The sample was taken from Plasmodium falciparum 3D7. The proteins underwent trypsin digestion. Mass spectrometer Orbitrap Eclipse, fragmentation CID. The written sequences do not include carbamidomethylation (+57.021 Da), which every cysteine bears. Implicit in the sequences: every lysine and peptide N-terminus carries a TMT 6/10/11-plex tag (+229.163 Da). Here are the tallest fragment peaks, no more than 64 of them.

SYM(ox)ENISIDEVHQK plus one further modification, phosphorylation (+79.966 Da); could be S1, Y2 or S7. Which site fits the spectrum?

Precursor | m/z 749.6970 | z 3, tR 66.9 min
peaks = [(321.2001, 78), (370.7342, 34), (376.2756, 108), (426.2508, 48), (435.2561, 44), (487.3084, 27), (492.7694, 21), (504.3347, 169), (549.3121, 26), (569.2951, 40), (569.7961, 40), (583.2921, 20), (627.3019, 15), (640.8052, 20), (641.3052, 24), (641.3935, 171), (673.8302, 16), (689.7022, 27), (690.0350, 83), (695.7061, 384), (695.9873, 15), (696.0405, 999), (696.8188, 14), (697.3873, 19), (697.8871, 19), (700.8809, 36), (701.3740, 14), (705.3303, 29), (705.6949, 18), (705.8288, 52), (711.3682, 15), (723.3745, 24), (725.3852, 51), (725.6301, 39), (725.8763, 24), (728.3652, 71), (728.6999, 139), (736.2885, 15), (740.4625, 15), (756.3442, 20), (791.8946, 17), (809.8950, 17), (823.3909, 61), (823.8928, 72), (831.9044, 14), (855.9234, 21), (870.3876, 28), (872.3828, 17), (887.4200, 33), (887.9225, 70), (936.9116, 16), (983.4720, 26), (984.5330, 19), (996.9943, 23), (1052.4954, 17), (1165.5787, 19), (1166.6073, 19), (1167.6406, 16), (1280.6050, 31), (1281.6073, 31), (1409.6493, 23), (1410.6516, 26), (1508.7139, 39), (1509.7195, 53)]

Compatible with b4 at 756.3442, b5 at 870.3876 and b6 at 983.4720: S7. Not compatible: Y2. On the basis of b4 at 756.3442, b5 at 870.3876 and b6 at 983.4720, the site that fits is S7, not S1. The modification sits at S7, so the peptide is SYM(ox)ENIS(ph)IDEVHQK.

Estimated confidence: 99%
Interpreted peaks:
y3++	321.20
y4++	370.73
y1	376.28
y5-H2O++	426.25
y5++	435.26
y2-NH3	487.31
y6++	492.77
y2	504.33
y7++	549.31
b3	627.30
y3	641.39
y10-H3PO4++	697.39
y10-H3PO4++ 13C	697.89
parent-CH4SO+++	728.37
parent-CH4SO+++ 13C	728.70
y4	740.46
b4	756.34
b12-H3PO4++	823.39
b12-H3PO4++ 13C	823.89
b5	870.39
b12++	872.38
b13-H3PO4++	887.42
b6	983.47
y6	984.53
b7-H3PO4	1052.50
b8-H3PO4	1165.58
b9-H3PO4	1280.61
b9-H3PO4 13C	1281.61
b10-H3PO4	1409.65
b10-H3PO4 13C	1410.65
b11-H3PO4	1508.71
b11-H3PO4 13C	1509.72